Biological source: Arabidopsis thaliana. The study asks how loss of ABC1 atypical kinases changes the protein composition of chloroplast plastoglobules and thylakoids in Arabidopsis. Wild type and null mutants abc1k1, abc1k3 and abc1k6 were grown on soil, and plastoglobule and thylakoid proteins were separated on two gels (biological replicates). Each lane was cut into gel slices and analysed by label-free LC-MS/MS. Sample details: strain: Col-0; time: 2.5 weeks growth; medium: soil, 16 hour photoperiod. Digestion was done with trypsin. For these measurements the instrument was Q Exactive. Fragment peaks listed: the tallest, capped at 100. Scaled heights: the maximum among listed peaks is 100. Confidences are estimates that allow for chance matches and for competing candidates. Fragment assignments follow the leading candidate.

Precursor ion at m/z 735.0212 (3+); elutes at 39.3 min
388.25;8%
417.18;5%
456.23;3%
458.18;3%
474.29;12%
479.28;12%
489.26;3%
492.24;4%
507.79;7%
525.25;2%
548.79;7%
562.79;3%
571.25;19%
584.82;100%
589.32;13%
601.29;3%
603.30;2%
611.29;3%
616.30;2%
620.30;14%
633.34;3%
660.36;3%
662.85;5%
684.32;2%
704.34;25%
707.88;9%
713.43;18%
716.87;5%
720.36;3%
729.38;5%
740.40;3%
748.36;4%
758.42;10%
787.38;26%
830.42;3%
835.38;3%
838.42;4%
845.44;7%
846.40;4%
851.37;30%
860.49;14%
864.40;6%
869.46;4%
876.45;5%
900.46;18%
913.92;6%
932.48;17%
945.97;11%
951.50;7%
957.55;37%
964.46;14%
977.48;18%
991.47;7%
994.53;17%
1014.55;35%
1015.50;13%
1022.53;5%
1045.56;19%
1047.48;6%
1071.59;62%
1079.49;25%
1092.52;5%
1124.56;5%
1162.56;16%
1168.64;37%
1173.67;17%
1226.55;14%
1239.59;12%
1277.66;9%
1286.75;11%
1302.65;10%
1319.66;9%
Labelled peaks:
mz,ion
589.32,y4
704.34,y5
851.37,y6
964.46,y7
1079.49,y8
1226.55,y9
913.92,y14²⁺
492.24,b4
864.40,b7
977.48,b8
489.26,b8²⁺
1124.56,b9
562.79,b9²⁺
1239.59,b10
620.30,b10²⁺
787.38,y6-CH4SO
417.18,y6-H2O²⁺
900.46,y7-CH4SO
1162.56,y9-CH4SO
846.40,b7-H2O
611.29,b10-H2O²⁺
Proposed peptide: FTKDEKDLFDIM[+15.9949]DDWLR (99%)
Mods: oxidation on M12
Error: +5.2 ppm
Bond coverage: 9 of 16
Protein match: Photosystem II D2 protein (psbD, P56761)
Protein positions: 8-24
Neutral mass: 2202.042 Da
Order taken from the database: F1-K3, E5-D7, D14-R17